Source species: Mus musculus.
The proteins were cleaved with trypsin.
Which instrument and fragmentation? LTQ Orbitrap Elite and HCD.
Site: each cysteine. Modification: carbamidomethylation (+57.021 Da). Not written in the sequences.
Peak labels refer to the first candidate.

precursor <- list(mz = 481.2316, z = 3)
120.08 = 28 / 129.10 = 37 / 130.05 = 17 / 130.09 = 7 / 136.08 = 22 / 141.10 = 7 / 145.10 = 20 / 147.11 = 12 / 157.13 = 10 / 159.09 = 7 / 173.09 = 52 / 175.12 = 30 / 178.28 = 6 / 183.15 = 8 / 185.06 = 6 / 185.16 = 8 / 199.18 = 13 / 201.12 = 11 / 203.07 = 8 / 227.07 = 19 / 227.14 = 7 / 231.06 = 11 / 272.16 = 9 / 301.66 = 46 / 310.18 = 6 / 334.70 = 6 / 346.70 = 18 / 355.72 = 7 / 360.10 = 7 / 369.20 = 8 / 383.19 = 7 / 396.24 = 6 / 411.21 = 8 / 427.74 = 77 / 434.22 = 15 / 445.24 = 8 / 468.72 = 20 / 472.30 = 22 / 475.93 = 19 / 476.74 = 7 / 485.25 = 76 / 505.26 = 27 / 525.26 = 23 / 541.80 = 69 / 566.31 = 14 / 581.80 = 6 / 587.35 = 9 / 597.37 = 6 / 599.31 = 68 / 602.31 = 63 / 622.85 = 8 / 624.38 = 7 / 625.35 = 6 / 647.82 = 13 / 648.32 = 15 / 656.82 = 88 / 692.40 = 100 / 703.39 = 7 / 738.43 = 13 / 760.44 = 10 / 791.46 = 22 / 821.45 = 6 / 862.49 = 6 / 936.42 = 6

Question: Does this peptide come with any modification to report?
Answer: Yes, acetylation on the N-terminus.

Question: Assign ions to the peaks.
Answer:
| m/z | ion |
|---|---|
| 175.12 | y1 +R |
| 334.70 | y5++ |
| 427.74 | y6++ +W |
| 485.25 | y7++ +D |
| 541.80 | y8++ +I |
| 599.31 | y9++ +D |
| 656.82 | y10++ +D |
| 130.05 | b1 +(ac)-S |
| 360.10 | b3 +DD |
| 476.74 | y7-NH3++ |
| 647.82 | y10-H2O++ |
| 227.07 | b2-H2O |
| 159.09 | immonium W |
| 648.32 | y10-H2O++ isotope |

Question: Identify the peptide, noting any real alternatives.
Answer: (ac)-SDDIDWLHSRR (very strong, 99%)
Further peaks fit a co-eluting peptide: ILHGLGFTPAMQR (3+, m/z 480.93): y3 434.22, y4 505.26, y5 602.31, b7 738.43